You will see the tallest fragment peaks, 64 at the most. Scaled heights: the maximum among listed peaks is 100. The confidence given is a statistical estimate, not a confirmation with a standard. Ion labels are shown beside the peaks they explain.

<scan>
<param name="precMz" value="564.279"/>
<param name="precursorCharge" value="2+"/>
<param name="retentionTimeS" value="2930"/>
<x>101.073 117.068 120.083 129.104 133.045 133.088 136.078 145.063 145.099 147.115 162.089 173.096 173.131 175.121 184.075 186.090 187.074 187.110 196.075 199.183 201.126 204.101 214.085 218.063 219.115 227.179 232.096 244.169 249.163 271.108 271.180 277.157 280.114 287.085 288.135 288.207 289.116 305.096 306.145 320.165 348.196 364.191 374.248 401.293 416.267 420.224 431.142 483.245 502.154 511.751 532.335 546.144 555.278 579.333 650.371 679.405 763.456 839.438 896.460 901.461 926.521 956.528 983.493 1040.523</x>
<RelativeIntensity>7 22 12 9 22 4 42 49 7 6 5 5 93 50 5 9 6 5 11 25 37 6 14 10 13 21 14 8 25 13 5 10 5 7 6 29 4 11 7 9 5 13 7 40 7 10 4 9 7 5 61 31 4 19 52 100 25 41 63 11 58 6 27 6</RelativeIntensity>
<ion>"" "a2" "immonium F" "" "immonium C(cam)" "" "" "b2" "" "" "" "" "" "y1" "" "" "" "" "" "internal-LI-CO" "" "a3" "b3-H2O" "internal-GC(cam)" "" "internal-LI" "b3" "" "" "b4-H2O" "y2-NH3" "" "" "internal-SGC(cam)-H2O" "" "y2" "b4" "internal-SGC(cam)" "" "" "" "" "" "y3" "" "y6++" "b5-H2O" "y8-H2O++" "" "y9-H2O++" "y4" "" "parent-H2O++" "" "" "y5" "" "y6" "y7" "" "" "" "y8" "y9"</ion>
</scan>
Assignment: SGSGC(cam)FMLIR (prob. 0.99)
PTMs: carbamidomethylation on C5
Molecular formula: C47H78N14O14S2
Matched intensity: 54%
Stretches of unproven order: none

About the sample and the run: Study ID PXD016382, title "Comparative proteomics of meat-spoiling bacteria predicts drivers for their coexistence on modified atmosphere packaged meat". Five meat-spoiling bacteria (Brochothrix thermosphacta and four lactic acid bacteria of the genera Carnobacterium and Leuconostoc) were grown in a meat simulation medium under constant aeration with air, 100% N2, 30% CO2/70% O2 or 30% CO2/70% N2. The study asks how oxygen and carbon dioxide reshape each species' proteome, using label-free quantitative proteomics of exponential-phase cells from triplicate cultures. Recorded for this sample: material: bacterial cells; medium: meat simulation medium; time: exponential growth phase. The digest was prepared with trypsin. Acquisition details: instrument Q Exactive HF-X, fragmentation HCD.